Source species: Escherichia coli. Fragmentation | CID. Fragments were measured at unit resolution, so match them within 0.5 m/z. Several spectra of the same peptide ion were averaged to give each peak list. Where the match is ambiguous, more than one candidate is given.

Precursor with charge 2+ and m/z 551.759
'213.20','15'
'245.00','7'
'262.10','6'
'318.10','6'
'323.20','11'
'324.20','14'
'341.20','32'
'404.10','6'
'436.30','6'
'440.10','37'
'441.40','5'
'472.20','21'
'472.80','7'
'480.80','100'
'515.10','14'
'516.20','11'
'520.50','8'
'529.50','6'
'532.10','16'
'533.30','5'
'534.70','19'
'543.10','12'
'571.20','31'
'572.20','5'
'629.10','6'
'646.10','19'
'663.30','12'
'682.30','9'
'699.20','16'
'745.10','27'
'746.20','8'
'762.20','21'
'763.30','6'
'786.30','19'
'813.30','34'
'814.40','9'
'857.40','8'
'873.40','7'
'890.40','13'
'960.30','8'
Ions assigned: 213.20 = y2, 341.20 = y3, 440.10 = y4, 571.20 = y5, 699.20 = y6, 813.30 = y7, 960.30 = y8, 480.80 = y8 2+, 404.10 = b4, 532.10 = b5, 663.30 = b6, 762.20 = b7, 890.40 = b8, 323.20 = y3-H2O, 324.20 = y3-NH3, 682.30 = y6-NH3, 515.10 = b5-NH3, 646.10 = b6-NH3, 873.40 = b8-NH3, 262.10 = a3, 572.20 = y5 isotope, 763.30 = b7 isotope, 814.40 = y7 isotope
Match: AAFNQMVQGH
Certainty: confident
Chemical formula: C47H71N15O14S
Intensity explained: 71%
Cleavages seen: 7 of 9
From protein: Inhibitor of vertebrate lysozyme (ivy, P0AD59)
Organism: Escherichia coli